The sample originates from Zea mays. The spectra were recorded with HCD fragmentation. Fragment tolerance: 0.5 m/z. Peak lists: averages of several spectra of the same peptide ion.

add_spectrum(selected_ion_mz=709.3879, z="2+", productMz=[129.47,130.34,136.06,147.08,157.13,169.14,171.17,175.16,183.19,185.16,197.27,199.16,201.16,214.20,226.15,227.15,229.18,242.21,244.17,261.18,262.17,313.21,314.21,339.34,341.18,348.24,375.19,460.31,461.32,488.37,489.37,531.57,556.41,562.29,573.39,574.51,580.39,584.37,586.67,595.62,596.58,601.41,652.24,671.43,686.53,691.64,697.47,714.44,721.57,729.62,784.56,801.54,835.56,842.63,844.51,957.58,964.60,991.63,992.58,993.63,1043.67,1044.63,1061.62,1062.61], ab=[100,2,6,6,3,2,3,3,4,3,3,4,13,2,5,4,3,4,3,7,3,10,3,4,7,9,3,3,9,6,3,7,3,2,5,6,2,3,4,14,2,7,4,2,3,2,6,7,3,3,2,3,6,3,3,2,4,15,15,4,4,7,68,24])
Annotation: 147.08: y_1, 201.16: a_2, 229.18: b_2, 244.17: y_2-NH3, 261.18: y_2, 339.34: b_3-H2O, 348.24: y_3, 461.32: y_4, 556.41: y_5-H2O, 574.51: y_5, 595.62: y_10++, 697.47: b_6, 721.57: y_6, 835.56: y_7, 844.51: b_7, 957.58: b_8, 964.60: y_8, 1043.67: y_9-H2O, 1044.63: y_9-NH3, 1061.62: y_9, 1062.61: y_9 M+1
Proposed peptide: DLKPENFLLSNK (prob. 0.99)
PTMs: none
Theoretical neutral mass: 1416.7613 Da
Intensity explained: 42%
Residues the ladder does not order: D1-L2